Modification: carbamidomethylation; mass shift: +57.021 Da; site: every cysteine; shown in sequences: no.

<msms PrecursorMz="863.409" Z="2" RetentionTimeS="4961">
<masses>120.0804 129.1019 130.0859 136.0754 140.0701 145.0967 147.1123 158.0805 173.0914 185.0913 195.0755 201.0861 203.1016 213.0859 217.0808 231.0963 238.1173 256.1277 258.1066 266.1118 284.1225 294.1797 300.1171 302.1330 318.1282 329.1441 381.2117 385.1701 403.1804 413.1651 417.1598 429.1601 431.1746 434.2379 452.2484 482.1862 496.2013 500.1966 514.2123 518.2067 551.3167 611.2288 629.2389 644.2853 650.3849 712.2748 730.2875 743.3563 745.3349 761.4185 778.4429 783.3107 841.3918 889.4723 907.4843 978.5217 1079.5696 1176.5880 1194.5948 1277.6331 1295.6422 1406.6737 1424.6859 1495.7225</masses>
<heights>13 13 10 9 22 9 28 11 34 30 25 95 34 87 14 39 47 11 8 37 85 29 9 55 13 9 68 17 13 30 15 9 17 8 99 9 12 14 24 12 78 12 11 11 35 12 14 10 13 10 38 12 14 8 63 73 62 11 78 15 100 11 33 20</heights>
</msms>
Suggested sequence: ETAETDTAEQVVASFK
Reliability: very strong
PTMs: none
Elemental formula: C73H116N18O30
Calculated mass: 1724.8105 Da
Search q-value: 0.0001
Protein match: Alpha-actinin-3 (Actn3, O88990)
Protein's organism: Mus musculus
Neutral mass: 1724.803 Da
Order not fixed by the main ion series: E1-T2
Fragment annotation: 147.1123 y1, 294.1797 y2, 381.2117 y3, 452.2484 y4, 551.3167 y5, 650.3849 y6, 778.4429 y7, 907.4843 y8, 978.5217 y9, 1079.5696 y10, 1194.5948 y11, 1295.6422 y12, 1424.6859 y13, 1495.7225 y14, 231.0963 b2, 302.1330 b3, 431.1746 b4, 129.1019 y1-18, 130.0859 y1-17, 434.2379 y4-18, 761.4185 y7-17, 889.4723 y8-18, 1176.5880 y11-18, 1277.6331 y12-18, 1406.6737 y13-18, 213.0859 b2-18, 284.1225 b3-18, 413.1651 b4-18, 514.2123 b5-18, 629.2389 b6-18, 730.2875 b7-18, 203.1016 a2, 403.1804 a4, 145.0967 TA-28 internal, 173.0914 TA internal, 201.0861 AE internal, 217.0808 TD internal, 258.1066 EQ internal, 300.1171 TDT-18 internal, 318.1282 TDT internal, 329.1441 AEQ internal, 417.1598 AETD internal, 120.0804 imm F

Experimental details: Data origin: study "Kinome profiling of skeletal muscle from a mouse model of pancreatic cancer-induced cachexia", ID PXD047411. The sample is from Mus musculus. Conditions of this sample: strain: C57BL/6J; material: quadriceps muscle; extract: multiplexed kinase inhibitor bead enrichment. The sample was digested using trypsin. Setup: Q Exactive HF, HCD.